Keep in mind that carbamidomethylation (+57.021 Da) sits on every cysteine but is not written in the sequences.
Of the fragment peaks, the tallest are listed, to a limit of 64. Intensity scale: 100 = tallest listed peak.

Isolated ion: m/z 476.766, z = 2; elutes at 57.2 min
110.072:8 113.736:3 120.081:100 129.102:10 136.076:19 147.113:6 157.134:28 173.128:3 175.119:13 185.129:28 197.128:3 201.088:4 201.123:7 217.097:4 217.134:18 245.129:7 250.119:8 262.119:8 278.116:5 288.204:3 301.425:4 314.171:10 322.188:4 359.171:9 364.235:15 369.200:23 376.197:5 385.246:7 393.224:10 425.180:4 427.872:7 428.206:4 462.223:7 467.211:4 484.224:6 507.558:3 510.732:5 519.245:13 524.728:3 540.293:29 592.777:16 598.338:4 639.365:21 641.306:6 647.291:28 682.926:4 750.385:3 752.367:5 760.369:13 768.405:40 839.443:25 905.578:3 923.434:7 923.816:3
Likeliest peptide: LAEVFAFR (confidence 0.99)
Chemical formula: C46H69N11O11; Cleavages seen: 7 of 7; Species: Danio rerio
What each peak is: imm. F 120.08 | a2 157.13 | y1 175.12 | b2 185.13 | internal AE 201.09 | b3 314.17 | y2 322.19 | y3-NH3 376.20 | y3 393.22 | y4 540.29 | y5 639.37 | y6 768.41 | y7 839.44

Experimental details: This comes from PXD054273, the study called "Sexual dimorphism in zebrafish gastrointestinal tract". Organism of origin: Danio rerio. Conditions of this sample: material: gastrointestinal tract. Protease used: trypsin. Instrument: Q Exactive HF; fragmentation: HCD.